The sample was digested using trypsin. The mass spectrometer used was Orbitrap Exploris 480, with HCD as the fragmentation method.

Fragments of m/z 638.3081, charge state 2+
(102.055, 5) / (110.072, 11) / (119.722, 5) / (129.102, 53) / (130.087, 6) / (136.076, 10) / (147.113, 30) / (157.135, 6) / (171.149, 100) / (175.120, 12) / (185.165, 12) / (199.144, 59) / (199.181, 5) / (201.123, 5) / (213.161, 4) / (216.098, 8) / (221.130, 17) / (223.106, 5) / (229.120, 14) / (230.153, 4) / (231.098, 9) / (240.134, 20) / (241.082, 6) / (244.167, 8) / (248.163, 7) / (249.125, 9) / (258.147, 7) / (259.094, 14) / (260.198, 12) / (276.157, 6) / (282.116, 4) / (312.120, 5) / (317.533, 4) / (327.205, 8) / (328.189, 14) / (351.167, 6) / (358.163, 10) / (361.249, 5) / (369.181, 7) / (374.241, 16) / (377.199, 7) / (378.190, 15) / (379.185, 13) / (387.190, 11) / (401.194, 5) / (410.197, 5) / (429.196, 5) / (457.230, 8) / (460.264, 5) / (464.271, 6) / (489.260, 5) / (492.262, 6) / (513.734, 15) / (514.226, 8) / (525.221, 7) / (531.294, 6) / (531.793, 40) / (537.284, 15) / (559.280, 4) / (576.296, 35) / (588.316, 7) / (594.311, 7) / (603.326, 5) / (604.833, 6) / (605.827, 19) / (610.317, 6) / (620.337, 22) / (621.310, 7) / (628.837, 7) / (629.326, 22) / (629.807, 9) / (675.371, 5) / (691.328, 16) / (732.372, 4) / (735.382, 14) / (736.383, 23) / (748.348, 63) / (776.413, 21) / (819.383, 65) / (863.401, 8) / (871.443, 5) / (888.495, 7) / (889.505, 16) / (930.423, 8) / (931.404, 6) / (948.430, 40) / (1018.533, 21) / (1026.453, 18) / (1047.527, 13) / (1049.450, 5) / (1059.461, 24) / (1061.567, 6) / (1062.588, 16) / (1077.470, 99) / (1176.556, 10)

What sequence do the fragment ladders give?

A precursor at m/z 638.3081 with charge 2+ means a neutral mass of 1274.602 Da.

y ions: C-terminus first, starting mass water plus a proton (19.018):
y1 147.113: +128.095 = K
y2 260.198: +113.085 = L/I
y3 374.241: +114.043 = N
y5 576.296: +202.055 = a gap (could be D + S, in either order)
y6 691.328: +115.032 = D
y7 748.348: +57.020 = G
y8 819.383: +71.035 = A
y9 948.430: +129.047 = E
y10 1077.470: +129.040 = E
Difference between MH+ and the last y ion: 198.14 = tentatively V + V

We read the b series from the N-terminus, starting from a proton (1.007):
b2 199.144: +198.137 = tentatively V + V
b3 328.189: +129.045 = E
b4 457.230: +129.041 = E

These steps get as far as {198.137}EEAGD{202.055}NLK, leaving the gaps open. L is written for L/I.

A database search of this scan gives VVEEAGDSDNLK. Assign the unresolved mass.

- VV: calculated 198.137, observed 198.137
- SD: calculated 202.059, observed 202.055
Peptide mass: 1274.599 Da (calculated).

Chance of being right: 99%
Fragment ions: 147.113 y1, 260.198 y2, 374.241 y3, 576.296 y5, 691.328 y6, 748.348 y7, 819.383 y8, 410.197 y8++, 948.430 y9, 1077.470 y10, 199.144 b2, 328.189 b3, 457.230 b4, 129.102 y1-H2O, 130.087 y1-NH3, 559.280 y5-NH3, 401.194 y8-H2O++, 930.423 y9-H2O, 931.404 y9-NH3, 1059.461 y10-H2O, 171.149 a2, 201.123 VE-CO internal, 229.120 VE internal, 231.098 EE-CO internal, 241.082 EE-H2O internal, 259.094 EE internal, 358.163 VEE internal, 429.196 VEEA internal, 102.055 immonium E